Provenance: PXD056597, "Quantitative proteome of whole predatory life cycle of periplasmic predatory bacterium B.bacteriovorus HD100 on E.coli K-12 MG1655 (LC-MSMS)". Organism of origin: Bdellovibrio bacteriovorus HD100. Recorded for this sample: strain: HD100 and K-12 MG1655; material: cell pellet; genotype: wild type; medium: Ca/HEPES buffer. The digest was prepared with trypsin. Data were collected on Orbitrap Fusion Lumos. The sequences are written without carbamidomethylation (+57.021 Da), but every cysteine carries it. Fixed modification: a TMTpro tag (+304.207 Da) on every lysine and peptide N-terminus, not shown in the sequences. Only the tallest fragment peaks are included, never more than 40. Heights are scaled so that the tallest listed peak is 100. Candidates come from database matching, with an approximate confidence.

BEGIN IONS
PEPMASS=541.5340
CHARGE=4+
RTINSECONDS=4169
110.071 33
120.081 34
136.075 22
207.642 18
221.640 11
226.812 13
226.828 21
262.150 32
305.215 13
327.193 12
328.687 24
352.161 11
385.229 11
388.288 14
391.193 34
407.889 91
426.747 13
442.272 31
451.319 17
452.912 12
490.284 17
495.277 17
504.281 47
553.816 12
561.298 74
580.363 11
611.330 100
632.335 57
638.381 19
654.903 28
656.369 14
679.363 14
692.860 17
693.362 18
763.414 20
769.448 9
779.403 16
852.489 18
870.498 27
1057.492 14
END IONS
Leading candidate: HVDLTHVDYFAGIESR
Match confidence: confident
Next best: none in contention
Mods: only the fixed ones; Formula: C91[13C]7H148N24[15N]2O29; Cleavages seen: 12 of 15; From protein: Adenine phosphoribosyltransferase (apt, Q6MPK7); Organism: Bdellovibrio bacteriovorus; Observed mass: 2162.107 Da; Order not shown by the fragments: V2-D3, H6-V7, S15-R16
Marked peaks: 110.07 imm(H); 120.08 imm(F); 136.08 imm(Y); 221.64 b1++; 262.15 y2; 305.22 whole tag; 328.69 b3++; 352.16 internal HVD; 385.23 b4++; 391.19 y3; 407.89 b8+++; 426.75 b5-H2O++; 442.27 b1; 495.28 b6-H2O++; 504.28 y4; 553.82 b7++; 561.30 y5; 611.33 b8++; 632.34 y6; 656.37 b3; 692.86 b9++; 693.36 b9++ isotope; 769.45 b4; 779.40 y7; 852.49 b5-H2O; 870.50 b5; 1057.49 y9